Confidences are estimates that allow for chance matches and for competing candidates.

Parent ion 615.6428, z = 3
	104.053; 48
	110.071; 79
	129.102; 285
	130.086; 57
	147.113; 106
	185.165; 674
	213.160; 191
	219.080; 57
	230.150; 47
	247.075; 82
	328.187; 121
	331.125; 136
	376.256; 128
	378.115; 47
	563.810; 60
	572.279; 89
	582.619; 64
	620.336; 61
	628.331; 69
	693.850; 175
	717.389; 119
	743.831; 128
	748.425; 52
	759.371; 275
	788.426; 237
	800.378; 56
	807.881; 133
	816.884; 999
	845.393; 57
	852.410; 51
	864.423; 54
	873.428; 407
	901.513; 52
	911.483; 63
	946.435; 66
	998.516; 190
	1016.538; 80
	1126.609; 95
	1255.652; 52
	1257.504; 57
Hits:
- VLDMMEKSYKEDTKK (confident)
Mods: none
Formula: C79H133N19O27S2
Monoisotopic mass: 1843.9060 Da
Error: +0.3 ppm
Matched intensity: 78%
Bond coverage: 11 of 14
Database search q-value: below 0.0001
Observed mass: 1843.907 Da
Order taken from the database: K10-D12, T13-K14
Marked peaks:
	104.053; 48 [M immonium]
	110.071; 79 [?]
	129.102; 285 [y1-H2O]
	130.086; 57 [y1-NH3]
	147.113; 106 [y1]
	185.165; 674 [a2]
	213.160; 191 [b2]
	219.080; 57 [int. DM-CO]
	230.150; 47 [int. TK]
	247.075; 82 [int. DM]
	328.187; 121 [b3]
	331.125; 136 [?]
	376.256; 128 [y3]
	378.115; 47 [int. DMM]
	563.810; 60 [y9^2]
	572.279; 89 [?]
	582.619; 64 [y14^3]
	620.336; 61 [?]
	628.331; 69 [y10^2]
	693.850; 175 [y11^2]
	717.389; 119 [?]
	743.831; 128 [?]
	748.425; 52 [y6]
	759.371; 275 [y12^2]
	788.426; 237 [?]
	800.378; 56 [?]
	807.881; 133 [y13-H2O^2]
	816.884; 999 [y13^2]
	845.393; 57 [?]
	852.410; 51 [?]
	864.423; 54 [y14-H2O^2]
	873.428; 407 [y14^2]
	901.513; 52 [?]
	911.483; 63 [y7]
	946.435; 66 [?]
	998.516; 190 [y8]
	1016.538; 80 [?]
	1126.609; 95 [y9]
	1255.652; 52 [y10]
	1257.504; 57 [?]
Looks chimeric with: TNDIAGNISQAK/2 at m/z 616.32, with b3 (331.125) | y7 (717.389) | y8 (788.426) | y9 (901.513) | y10 (1016.538)

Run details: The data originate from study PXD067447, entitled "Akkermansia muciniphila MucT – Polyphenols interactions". The sample was taken from Akkermansia muciniphila ATCC BAA-835. The sample: strain: MucT (ATCC BAA-835); material: cells; medium: basal medium; treatment: vehicle control; time: 21 h. Proteins were cut into peptides with trypsin. The instrument was Orbitrap Exploris 480, and the fragmentation method was HCD.